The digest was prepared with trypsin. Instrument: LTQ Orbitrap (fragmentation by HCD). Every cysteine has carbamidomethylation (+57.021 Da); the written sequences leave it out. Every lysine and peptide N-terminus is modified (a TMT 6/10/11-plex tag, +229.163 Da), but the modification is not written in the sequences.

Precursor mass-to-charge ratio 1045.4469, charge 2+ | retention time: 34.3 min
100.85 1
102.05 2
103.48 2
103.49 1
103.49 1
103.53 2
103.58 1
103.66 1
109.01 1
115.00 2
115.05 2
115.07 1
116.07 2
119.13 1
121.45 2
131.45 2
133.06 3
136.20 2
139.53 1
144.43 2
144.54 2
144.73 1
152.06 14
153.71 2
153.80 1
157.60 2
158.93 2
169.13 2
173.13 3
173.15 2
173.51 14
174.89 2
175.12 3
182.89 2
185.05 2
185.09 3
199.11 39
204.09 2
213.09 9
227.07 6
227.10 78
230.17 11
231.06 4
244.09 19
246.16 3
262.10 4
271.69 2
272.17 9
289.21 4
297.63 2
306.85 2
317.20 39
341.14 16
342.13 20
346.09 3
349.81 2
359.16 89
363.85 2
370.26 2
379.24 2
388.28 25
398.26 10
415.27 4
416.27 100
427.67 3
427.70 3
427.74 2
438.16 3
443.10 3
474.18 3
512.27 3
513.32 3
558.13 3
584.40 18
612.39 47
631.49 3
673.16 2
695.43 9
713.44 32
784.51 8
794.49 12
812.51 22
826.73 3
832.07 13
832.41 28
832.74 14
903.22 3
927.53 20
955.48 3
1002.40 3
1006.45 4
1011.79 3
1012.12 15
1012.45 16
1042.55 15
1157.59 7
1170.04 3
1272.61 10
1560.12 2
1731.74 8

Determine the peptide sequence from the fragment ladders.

The precursor, m/z 1045.4469 with charge state 2+, has neutral mass 2088.879 Da.

y series, C-terminal end first, starting from the mass of water plus a proton (19.018):
y1 133.06: +114.04 = N
y2 262.10: +129.04 = E
y3 359.16: +97.06 = P
y4 474.18: +115.02 = D
Taking the last y ion from MH+ leaves 1615.71 = a stretch of undetermined residues

b series from the N-terminal end, starting value H+ (1.007):
b1 317.20: +316.19 = S with the terminal +229.16
b2 416.27: +99.07 = V
b3 513.32: +97.05 = P
b4 612.39: +99.07 = V
b5 713.44: +101.05 = T
b6 812.51: +99.07 = V
b7 927.53: +115.02 = D
b8 1042.55: +115.02 = D
b9 1157.59: +115.04 = D
b10 1272.61: +115.02 = D
b? 1731.74: +459.13 = a stretch of undetermined residues
Final b -> MH+ less water: 340.14 = a stretch of undetermined residues

Between the cleavages of b 1272.61 and y 474.18, by the precursor mass: 344.10 = a stretch of undetermined residues

Sequence with mass gaps: SVPVTVDDDD[gap 344.10]DPEN.

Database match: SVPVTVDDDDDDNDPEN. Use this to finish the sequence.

Gap 344.10 -> DDN (344.097)
Peptide mass: 2088.881 Da (calculated).

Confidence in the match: 0.99
Peak assignments: y1 = 133.06, y2 = 262.10, y3 = 359.16, y4 = 474.18, b1 = 317.20, b2 = 416.27, b3 = 513.32, b4 = 612.39, b5 = 713.44, b6 = 812.51, b7 = 927.53, b8 = 1042.55, b9 = 1157.59, b10 = 1272.61, b14 = 1731.74, y1-H2O = 115.05, y2-H2O = 244.09, y3-H2O = 341.14, y3-NH3 = 342.13, b2-H2O = 398.26, b5-H2O = 695.43, b6-H2O = 794.49, a1 = 289.21, a2 = 388.28, a4 = 584.40, a6 = 784.51, internal DP-CO = 185.09, internal PE-CO = 199.11, internal DP = 213.09, internal PE = 227.10, internal DD = 231.06, internal DDD = 346.09, internal PVTVD = 512.27, Imm-E = 102.05, cleaved tag = 230.17